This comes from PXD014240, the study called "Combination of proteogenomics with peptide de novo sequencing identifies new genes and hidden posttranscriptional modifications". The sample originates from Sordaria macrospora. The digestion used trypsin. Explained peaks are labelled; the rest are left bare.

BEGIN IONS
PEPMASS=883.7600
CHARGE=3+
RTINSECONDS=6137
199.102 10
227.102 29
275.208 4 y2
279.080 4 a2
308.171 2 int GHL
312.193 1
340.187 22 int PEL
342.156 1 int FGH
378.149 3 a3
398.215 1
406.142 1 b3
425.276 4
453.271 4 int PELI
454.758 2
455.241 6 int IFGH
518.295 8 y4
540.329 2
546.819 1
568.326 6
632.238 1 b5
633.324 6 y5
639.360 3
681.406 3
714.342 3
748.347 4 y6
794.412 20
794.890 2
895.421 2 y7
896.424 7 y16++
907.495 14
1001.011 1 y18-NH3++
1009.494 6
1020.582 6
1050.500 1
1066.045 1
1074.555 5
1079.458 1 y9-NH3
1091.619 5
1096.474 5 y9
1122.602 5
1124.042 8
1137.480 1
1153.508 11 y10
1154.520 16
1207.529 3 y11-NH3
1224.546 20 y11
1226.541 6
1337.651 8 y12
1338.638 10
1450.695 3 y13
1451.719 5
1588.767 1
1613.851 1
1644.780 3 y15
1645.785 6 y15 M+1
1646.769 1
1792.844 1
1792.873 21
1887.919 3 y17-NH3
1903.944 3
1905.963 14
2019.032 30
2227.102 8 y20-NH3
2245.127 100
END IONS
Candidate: C(pyrocam)YVPELIFGHLLAGSNFDDNEKK
How sure: 0.70
Alternatives: none of these (prob. 0.30)
Observed mass: 2648.258 Da